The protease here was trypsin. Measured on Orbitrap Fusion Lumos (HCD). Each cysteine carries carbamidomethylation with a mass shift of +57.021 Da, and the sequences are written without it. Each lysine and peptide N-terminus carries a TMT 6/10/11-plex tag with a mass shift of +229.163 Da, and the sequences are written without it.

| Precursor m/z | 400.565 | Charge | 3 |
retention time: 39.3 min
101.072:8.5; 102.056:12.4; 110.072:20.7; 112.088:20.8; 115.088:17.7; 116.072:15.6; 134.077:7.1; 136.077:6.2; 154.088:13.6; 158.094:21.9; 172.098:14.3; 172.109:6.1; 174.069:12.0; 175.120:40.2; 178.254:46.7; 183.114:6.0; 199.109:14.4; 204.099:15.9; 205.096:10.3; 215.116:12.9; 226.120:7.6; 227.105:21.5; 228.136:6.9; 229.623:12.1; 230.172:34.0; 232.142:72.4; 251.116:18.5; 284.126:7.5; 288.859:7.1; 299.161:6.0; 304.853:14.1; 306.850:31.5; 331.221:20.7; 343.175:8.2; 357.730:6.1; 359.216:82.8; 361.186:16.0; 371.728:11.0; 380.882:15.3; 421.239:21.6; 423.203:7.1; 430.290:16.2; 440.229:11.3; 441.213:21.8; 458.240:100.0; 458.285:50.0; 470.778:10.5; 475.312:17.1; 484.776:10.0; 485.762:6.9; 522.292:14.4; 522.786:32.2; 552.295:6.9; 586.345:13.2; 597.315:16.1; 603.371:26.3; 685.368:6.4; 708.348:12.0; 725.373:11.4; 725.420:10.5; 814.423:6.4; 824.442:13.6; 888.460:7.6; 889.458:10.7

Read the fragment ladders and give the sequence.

Given a precursor m/z of 400.565 and a charge of 3+, the neutral mass equals 1198.673 Da.

Take water plus a proton (19.018) as the start and read the y series from the C-terminus:
y1 175.120: +156.102 = R
y2 232.142: +57.022 = G
y3 361.186: +129.044 = E
y4 458.240: +97.054 = P
Going from the last y ion to the whole peptide (MH+): 741.44 = a stretch that the mass alone does not identify

b series | from N-terminus | start H+ (1.007):
b1 359.216: +358.209 = E with the terminal +229.16
b2 458.285: +99.069 = V
b3 586.345: +128.060 = Q

Between the cleavages of b 586.345 and y 458.240, by the precursor mass: 156.10 = R

Match = EVQRPEGR, mass (calc.) = 1198.662 Da.

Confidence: confident
Peaks accounted for: y1 = 175.120; y2 = 232.142; y3 = 361.186; y4 = 458.240; y4^2 = 229.623; y7^2 = 421.239; b1 = 359.216; b2 = 458.285; b3 = 586.345; b4^2 = 371.728; b6^2 = 484.776; y1-17 = 158.094; y2-17 = 215.116; y3-18 = 343.175; y4-18 = 440.229; y4-17 = 441.213; y5-17 = 597.315; y5-17^2 = 299.161; y6-17 = 725.373; y7-17 = 824.442; b4-17 = 725.420; a1 = 331.221; a2 = 430.290; int. PE-28 = 199.109; int. PE = 227.105; int. VQ = 228.136; int. PEG = 284.126; imm. Q = 101.072; imm. E = 102.056; imm. R-17 = 112.088; intact tag = 230.172